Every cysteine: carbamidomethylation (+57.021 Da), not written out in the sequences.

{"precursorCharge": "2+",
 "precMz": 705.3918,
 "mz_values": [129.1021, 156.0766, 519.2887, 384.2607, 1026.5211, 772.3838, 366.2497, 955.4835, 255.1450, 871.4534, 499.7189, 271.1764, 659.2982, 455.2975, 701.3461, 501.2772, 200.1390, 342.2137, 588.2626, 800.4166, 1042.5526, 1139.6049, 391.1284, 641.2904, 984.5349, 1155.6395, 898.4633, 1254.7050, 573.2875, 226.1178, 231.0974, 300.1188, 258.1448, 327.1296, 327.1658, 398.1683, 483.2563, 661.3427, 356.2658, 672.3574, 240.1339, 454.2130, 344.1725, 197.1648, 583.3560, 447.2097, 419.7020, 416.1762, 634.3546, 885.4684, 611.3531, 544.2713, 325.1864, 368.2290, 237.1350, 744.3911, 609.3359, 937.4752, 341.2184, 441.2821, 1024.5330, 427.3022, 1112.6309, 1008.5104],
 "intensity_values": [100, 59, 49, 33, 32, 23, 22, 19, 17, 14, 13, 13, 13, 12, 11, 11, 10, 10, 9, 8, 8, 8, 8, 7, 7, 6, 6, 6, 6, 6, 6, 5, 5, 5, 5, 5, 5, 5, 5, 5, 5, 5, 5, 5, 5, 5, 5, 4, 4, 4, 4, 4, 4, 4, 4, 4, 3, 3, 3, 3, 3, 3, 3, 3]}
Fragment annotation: 156.08: y1 +H | 255.15: y2 +V | 368.23: y3 +I | 483.26: y4 +D | 611.35: y5 +K | 898.46: y8 +ASE | 955.48: y9 +G | 1026.52: y10 +A | 1139.60: y11 +I | 634.35: y12^2 +K | 271.18: b3 +AAK | 384.26: b4 +I | 455.30: b5 +A | 583.36: b7 +GA | 1042.55: b11 | 1155.64: b12 +I | 1254.71: b13 +V | 237.14: y2-18 | 937.48: y9-18 | 1008.51: y10-18 | 366.25: b4-18 | 1024.53: b11-18 | 356.27: a4 | 427.30: a5
Sequences that fit:
1) AAKIAGASEKDIVH (firm)
Mods: none
Chemical formula: C61H104N18O20
Calculated mass: 1408.7674 Da
Mass error: +1.1 ppm
Bonds covered: 11 of 13
From protein: Glutamate dehydrogenase (gdh-1, Q23621)
Peptide ends: one end was not made by the enzyme

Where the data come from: Biological source: Caenorhabditis elegans. The sample: strain: syp-4::ha(ie29); gfp::cosa-1(meIs8); genotype: HA-tagged SYP-4, GFP-tagged COSA-1; material: meiotic nuclei from germline; time: young adult (48 hours after L1); medium: peptone-enriched nematode growth medium with E. coli OP50; treatment: bait: anti-HA antibody (SYP-4::HA); extract: anti-HA immunoprecipitation, in-gel digestion. Peptides were generated by digestion with chymotrypsin.